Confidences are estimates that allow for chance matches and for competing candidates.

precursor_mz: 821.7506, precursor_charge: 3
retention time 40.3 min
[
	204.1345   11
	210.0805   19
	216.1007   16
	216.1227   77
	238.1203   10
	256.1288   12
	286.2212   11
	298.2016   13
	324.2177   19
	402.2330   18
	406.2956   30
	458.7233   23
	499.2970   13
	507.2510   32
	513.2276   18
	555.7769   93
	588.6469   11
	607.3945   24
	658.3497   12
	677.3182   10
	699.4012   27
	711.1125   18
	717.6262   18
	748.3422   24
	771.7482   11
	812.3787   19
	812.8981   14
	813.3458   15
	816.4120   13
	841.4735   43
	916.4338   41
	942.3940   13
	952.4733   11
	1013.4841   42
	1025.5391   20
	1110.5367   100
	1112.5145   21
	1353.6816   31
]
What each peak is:
1110.5367 → y12
555.7769 → y12++
841.4735 → b9
1013.4841 → y11
916.4338 → y10
507.2510 → y11++
1353.6816 → b14
748.3422 → y8
458.7233 → y10++
402.2330 → b4
513.2276 → internal PASQE
499.2970 → b5
256.1288 → internal PSA
204.1345 → y2
677.3182 → y7
Possible identities: {"SSKVPSALAPASQEPPPAASAEADGK": "90%"}
Modifications: none
Precursor error: +0.4 ppm
Measured neutral mass: 2462.230 Da
Order not fixed by the main ion series: S1-V4, S6-A9, P10-E14, P17-A18, S20-D24, G25-K26

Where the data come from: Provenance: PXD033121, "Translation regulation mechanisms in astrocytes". Species of origin: Mus musculus. enzyme=trypsin. Instrument: Q Exactive HF; fragmentation: HCD.